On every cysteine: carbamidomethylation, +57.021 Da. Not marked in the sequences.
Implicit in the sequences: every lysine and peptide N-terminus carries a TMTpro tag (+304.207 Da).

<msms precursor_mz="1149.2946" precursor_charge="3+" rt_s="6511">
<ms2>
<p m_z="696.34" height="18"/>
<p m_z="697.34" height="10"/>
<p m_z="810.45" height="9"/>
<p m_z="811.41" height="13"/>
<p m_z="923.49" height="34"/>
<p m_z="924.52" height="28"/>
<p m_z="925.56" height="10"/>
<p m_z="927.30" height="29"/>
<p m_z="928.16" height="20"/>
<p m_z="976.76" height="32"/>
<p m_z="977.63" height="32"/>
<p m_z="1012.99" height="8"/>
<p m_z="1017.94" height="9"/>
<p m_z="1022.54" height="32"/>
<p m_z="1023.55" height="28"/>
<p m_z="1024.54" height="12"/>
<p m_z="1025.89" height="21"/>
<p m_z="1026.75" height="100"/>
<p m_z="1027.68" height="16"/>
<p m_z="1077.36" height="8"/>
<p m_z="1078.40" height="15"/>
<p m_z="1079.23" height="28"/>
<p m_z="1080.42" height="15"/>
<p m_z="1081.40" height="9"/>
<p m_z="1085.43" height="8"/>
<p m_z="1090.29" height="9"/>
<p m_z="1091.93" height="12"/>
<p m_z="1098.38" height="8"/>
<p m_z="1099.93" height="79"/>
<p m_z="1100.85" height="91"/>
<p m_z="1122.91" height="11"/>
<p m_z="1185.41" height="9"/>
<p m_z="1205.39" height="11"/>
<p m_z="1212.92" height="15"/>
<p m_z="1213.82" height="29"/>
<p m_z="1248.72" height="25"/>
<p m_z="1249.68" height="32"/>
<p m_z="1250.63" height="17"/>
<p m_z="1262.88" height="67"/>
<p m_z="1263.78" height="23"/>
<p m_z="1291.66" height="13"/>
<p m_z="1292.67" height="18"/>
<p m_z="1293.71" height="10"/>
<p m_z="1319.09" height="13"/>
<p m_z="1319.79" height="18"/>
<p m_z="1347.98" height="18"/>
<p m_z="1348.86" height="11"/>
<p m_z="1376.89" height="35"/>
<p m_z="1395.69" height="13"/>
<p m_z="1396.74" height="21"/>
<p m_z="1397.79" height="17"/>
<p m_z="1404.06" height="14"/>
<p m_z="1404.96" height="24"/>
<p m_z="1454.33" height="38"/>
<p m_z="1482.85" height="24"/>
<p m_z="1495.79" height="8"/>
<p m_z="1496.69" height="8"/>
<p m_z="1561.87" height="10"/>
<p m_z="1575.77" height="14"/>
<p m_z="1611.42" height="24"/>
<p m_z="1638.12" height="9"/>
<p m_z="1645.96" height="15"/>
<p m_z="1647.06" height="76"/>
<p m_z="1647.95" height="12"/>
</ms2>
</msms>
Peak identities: y8 at 810.45, y12 at 1248.72, y13 at 1395.69, y17(2+) at 1078.40, y20(2+) at 1212.92, b3 at 696.34, b6 at 1022.54, b9 at 1291.66, b12(2+) at 976.76, b14(2+) at 1099.93, b20(2+) at 1404.06, b25(2+) at 1645.96, y9 or b5 at 923.49, y22(2+) or b18(2+) at 1319.09, b3 isotope at 697.34
Candidates:
1) FEDNLVGPDKEVVFPLDIGIVGWAAH, probability 0.99
Molecular formula: C149[13C]14H247N33[15N]4O44
Theoretical neutral mass: 3444.8579 Da
Error: +1.2 ppm
Share of listed intensity explained: 23%
Bond coverage: 9 of 25
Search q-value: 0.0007
Taxon: Homo sapiens
Neutral mass: 3444.862 Da
Peptide ends: one end was not made by the enzyme

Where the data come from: Organism(s): Homo sapiens. Sample conditions: material: retina (macular punch inferior to fovea); mixed in multiplex: post-mortem interval 12 h and 18 h, 7 donors; fraction: high pH fraction 31% acetonitrile. The digest was prepared with trypsin. These are CID spectra acquired on Orbitrap Eclipse. Fragments were measured at unit resolution, so match them within 0.5 m/z.